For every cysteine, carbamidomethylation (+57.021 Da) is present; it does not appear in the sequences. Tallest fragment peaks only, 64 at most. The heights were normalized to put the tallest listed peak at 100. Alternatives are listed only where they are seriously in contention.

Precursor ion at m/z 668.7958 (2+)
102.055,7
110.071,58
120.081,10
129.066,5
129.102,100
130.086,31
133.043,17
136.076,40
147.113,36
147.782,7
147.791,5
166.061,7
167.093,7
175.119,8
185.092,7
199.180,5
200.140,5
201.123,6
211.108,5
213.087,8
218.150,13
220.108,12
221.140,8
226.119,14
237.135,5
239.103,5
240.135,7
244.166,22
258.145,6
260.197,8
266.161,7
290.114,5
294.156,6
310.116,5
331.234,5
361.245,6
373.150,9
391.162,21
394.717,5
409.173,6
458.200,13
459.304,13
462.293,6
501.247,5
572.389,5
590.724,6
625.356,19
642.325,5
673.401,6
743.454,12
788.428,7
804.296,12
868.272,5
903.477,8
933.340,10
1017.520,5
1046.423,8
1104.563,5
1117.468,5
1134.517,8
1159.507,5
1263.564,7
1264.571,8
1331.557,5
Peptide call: unknown

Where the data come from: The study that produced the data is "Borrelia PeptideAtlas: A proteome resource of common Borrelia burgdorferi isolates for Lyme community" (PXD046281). Sample species: Borreliella burgdorferi. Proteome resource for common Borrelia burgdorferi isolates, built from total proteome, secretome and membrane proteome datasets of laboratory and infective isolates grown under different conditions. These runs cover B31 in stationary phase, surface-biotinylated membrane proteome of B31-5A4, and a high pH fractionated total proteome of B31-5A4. Sample conditions: run type: fraction series; strain: B31-5A4; extract: total proteome, high pH reversed-phase fractionation; fraction: fraction 9.